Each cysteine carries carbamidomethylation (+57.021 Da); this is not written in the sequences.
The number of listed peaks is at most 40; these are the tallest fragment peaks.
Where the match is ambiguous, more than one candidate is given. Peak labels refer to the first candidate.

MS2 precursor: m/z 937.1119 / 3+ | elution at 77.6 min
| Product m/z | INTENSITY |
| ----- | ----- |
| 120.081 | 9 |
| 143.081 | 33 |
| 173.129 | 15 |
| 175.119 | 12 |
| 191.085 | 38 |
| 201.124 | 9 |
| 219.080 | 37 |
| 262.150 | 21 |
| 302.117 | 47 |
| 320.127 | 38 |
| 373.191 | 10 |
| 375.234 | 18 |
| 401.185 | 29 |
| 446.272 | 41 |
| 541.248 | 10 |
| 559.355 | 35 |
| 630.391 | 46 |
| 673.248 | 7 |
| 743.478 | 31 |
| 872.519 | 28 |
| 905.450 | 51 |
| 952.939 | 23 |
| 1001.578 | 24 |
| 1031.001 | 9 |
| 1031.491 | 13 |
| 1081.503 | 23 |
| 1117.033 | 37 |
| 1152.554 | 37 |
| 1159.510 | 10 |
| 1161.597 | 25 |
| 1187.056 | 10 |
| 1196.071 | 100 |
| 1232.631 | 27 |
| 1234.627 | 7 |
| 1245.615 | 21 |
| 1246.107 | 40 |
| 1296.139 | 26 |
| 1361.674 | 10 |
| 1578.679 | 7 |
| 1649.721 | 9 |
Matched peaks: 175.119 = y1 +R, 262.150 = y2 +S, 375.234 = y3 +L, 446.272 = y4 +A, 559.355 = y5 +L, 630.391 = y6 +A, 743.478 = y7 +L, 872.519 = y8 +E, 1161.597 = y10 +CE, 1232.631 = y11 +A, 1361.674 = y12 +E, 952.939 = y17++, 1031.001 = y18++ +R, 1081.503 = y19++ +T, 1117.033 = y20++ +A, 1152.554 = y21++ +A, 1196.071 = y22++ +S, 1245.615 = y23++ +V, 1296.139 = y24++ +T, 219.080 = b2 +SM, 320.127 = b3 +T, 905.450 = b9, 1187.056 = y22-H2O++, 302.117 = b3-H2O, 401.185 = b4-H2O, 191.085 = a2, 143.081 = AA internal, 173.129 = TV-CO internal, 201.124 = TV internal, 673.248 = PGEEME internal, 1246.107 = y23++ isotope
ID: SMTVSAATRPGEEMEACEELALALSR
Assignment confidence: 0.99
Molecular formula: C114H193N33O43S3; Precursor error: +1.7 ppm; From protein: Protein MTSS 1 (MTSS1, O43312); Residues: 460-485; Protein's organism: Homo sapiens

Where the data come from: The material is from Homo sapiens. Sample conditions: extract: whole proteome; method: triplex SILAC (light/medium/heavy), basic reversed-phase fractionation, Q Exactive; silac mix: light DMSO, medium lenalidomide 1 uM, heavy lenalidomide 10 uM; fraction: 02. The digesting enzyme was trypsin. Precursors were fragmented using HCD.